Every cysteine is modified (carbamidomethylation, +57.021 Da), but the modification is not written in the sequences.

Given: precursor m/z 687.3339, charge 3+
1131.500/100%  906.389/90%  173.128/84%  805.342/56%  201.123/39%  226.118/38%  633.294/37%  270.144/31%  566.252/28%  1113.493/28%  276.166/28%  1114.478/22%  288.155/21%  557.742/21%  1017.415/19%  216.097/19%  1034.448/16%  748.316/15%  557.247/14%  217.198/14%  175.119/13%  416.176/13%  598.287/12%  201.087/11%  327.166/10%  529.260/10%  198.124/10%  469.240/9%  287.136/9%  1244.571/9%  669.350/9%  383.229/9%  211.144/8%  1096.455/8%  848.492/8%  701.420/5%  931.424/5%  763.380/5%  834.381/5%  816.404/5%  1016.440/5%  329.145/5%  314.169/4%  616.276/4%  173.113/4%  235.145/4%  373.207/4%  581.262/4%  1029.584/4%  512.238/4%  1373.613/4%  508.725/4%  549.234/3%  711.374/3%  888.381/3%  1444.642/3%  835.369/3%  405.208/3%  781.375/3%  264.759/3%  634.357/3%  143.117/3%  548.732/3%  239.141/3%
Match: SLSISQAELPQTGDNNETR, high, 99%
Calculated mass: 2058.9818 Da
Error: -0.9 ppm
Share of listed intensity explained: 84%
Bond coverage: 12 of 18
Precursor neutral mass: 2058.980 Da
Marked peaks: 175.119 is y1, 276.166 is y2, 405.208 is y3, 633.294 is y5, 748.316 is y6, 805.342 is y7, 906.389 is y8, 1034.448 is y9, 1131.500 is y10, 566.252 is y10^2, 201.123 is b2, 288.155 is b3, 816.404 is b8, 888.381 is y8-H2O, 1016.440 is y9-H2O, 1017.415 is y9-NH3, 508.725 is y9-H2O^2, 1113.493 is y10-H2O, 1114.478 is y10-NH3, 557.247 is y10-H2O^2, 557.742 is y10-NH3^2, 270.144 is b3-H2O, 383.229 is b4-H2O, 669.350 is b7-H2O, 173.128 is a2, 198.124 is PQ-CO internal, 201.087 is AE internal, 211.144 is LP internal, 216.097 is SQ internal, 226.118 is PQ internal, 287.136 is SQA internal, 314.169 is AEL internal, 327.166 is PQT internal, 329.145 is QAE internal, 416.176 is SQAE internal

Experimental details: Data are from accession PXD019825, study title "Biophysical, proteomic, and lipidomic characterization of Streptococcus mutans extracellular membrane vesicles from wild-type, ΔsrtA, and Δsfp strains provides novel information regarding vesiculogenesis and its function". The origin of the sample is Streptococcus mutans serotype C. Recorded for this sample: material: cytoplasmic membrane; medium: Terleckyj defined medium; genotype: srtA deletion. Peptides were generated by digestion with trypsin. Recorded on Q Exactive HF.